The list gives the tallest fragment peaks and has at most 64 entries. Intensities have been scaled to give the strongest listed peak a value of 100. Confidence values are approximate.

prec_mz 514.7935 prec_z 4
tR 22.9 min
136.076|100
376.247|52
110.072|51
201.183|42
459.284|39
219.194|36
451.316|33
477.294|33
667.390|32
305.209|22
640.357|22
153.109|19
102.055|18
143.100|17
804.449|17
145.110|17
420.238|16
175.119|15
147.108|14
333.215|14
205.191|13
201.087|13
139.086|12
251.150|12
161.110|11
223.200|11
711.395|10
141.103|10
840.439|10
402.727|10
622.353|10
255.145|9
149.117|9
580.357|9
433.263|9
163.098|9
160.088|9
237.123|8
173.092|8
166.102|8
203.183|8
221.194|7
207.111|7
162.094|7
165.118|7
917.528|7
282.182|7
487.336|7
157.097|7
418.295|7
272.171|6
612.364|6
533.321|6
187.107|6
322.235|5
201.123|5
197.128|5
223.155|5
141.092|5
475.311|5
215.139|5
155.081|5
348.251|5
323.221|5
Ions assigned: 102.055 immonium E | 110.072 immonium H | 136.076 immonium Y | 173.092 AE-CO internal | 187.107 SV internal | 201.087 AE internal | 201.123 LS internal | 223.155 LH-CO internal | 251.150 LH internal | 305.209 whole tag | 348.251 a1 | 376.247 b1 | 402.727 y4 2+ | 451.316 y1 | 459.284 b2-H2O | 477.294 b2 | 580.357 y2 | 612.364 a3 | 622.353 b3-H2O | 640.357 b3 | 667.390 y3 | 711.395 b4 | 804.449 y4 | 840.439 b5 | 917.528 y5
Peptide candidates:
* [+304.2054]-ATYAELSVLHSEK[+304.2054] (confident, 99%)
Mods: an iTRAQ 8-plex tag on the N-terminus and an iTRAQ 8-plex tag on K13
Calculated mass: 2055.1462 Da
Precursor mass error: -0.6 ppm
Share of listed intensity explained: 56%
Bonds covered: 10 of 12

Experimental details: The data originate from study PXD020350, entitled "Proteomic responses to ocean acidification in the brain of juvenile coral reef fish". The sample was obtained from Acanthochromis polyacanthus. Cleavage enzyme: trypsin. What were the spectra measured on? Q Exactive HF.